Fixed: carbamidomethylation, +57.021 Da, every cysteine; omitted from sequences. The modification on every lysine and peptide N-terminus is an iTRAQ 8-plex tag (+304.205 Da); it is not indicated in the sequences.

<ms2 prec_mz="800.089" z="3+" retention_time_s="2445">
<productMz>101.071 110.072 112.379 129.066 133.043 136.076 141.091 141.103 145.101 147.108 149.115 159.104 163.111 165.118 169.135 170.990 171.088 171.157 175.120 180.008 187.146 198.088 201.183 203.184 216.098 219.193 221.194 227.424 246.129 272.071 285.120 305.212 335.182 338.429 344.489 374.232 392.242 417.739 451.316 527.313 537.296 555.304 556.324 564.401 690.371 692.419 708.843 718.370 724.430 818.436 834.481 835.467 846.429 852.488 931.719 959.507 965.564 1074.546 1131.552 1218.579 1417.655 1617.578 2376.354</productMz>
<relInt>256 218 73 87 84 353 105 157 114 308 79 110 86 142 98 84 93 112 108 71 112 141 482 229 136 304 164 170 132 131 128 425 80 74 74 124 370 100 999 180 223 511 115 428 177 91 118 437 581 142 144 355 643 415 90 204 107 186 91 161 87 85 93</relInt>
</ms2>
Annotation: 451.316 is y1 +K | 564.401 is y2 +I | 724.430 is y3 +C | 852.488 is y4 +Q | 965.564 is y5 +I | 392.242 is b1 +S | 555.304 is b2 +Y | 718.370 is b3 +Y | 846.429 is b4 +Q | 959.507 is b5 +L | 1074.546 is b6 +D | 1131.552 is b7 +G | 1218.579 is b8 +S | 834.481 is y4-H2O | 835.467 is y4-NH3 | 537.296 is b2-H2O | 527.313 is a2 | 690.371 is a3 | 818.436 is a4 | 198.088 is internal-NT-H2O | 216.098 is internal-NT | 101.071 is immonium Q | 133.043 is immonium C(cam) | 136.076 is immonium Y | 305.212 is intact tag
Rank 1: SYYQLDGSNTIQCIK
Confidence: 99%
Mods: only the fixed ones
Chemical formula: C91[13C]14H168N26[15N]2O33S
Calculated mass: 2397.2460 Da
Share of listed intensity explained: 61%
Bond coverage: 13 of 14
Protein: Complement factor H (CFH, A0A452FF76)
Protein's organism: Capra hircus
Order not fixed by the main ion series: N9-T10

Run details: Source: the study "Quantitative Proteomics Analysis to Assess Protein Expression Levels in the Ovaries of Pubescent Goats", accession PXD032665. Sample source (organism): Capra hircus. Conditions of this sample: strain: Anhui white goat; material: ovary; itraq mix: prepubertal and pubertal ovaries. The proteins had been digested by trypsin. Recorded on Q Exactive HF.